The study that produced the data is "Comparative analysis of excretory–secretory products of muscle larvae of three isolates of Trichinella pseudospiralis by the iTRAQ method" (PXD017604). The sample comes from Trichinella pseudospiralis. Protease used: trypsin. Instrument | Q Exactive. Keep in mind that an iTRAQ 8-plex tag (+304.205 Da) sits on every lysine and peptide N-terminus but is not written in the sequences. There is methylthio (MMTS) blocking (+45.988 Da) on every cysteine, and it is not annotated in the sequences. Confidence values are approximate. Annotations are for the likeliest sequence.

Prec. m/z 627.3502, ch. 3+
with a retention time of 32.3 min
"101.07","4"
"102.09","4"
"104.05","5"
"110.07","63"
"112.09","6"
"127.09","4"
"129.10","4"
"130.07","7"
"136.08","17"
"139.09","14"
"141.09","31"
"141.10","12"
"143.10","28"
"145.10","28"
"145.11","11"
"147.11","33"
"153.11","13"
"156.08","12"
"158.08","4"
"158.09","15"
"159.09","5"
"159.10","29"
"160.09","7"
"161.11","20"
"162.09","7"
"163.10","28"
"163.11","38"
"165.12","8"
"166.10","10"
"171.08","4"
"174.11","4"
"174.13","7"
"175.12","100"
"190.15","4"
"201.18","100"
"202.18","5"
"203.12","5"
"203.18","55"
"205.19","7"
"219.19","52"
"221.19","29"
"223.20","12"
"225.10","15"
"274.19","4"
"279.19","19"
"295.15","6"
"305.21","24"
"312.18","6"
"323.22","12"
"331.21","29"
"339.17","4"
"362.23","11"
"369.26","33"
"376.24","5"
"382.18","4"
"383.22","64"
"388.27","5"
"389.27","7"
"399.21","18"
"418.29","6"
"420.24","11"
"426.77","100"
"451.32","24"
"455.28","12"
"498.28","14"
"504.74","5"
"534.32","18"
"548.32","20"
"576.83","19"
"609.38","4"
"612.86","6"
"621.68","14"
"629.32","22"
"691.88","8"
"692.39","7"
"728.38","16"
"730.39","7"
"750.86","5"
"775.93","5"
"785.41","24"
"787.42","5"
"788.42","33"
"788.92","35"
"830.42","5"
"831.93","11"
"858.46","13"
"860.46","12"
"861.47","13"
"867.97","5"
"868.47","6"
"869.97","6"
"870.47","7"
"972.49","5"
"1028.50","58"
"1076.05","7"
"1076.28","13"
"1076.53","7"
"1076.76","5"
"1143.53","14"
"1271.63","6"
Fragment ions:
| m/z | ion |
|---|---|
| 175.12 | y1 |
| 312.18 | y2 |
| 399.21 | y3 |
| 498.28 | y4 |
| 629.32 | y5 |
| 728.38 | y6 |
| 785.41 | y7 |
| 1028.50 | y9 |
| 1143.53 | y10 |
| 369.26 | b1^2 |
| 426.77 | b2^2 |
| 455.28 | b3^2 |
| 548.32 | b4^2 |
| 576.83 | b5^2 |
| 691.88 | b7^2 |
| 158.09 | y1-NH3 |
| 295.15 | y2-NH3 |
| 382.18 | y3-NH3 |
| 775.93 | b9-H2O^2 |
| 621.68 | p-NH3^3 |
| 104.05 | M immonium |
| 110.07 | H immonium |
| 112.09 | R-NH3 immonium |
| 159.09 | W immonium |
| 305.21 | intact tag |
Call: KN[Deamidated]GWGVMVSHR
Certainty: confident
Mods: deamidation on N2 | Chemical formula: C69[13C]14H134N24[15N]2O21S | Calculated mass: 1879.0348 Da | Precursor error: -3.2 ppm | Backbone bonds with an ion: 10 of 10 | Taxon: Trichinella pseudospiralis | Measured neutral mass: 1879.029 Da | Order not fixed by the main ion series: none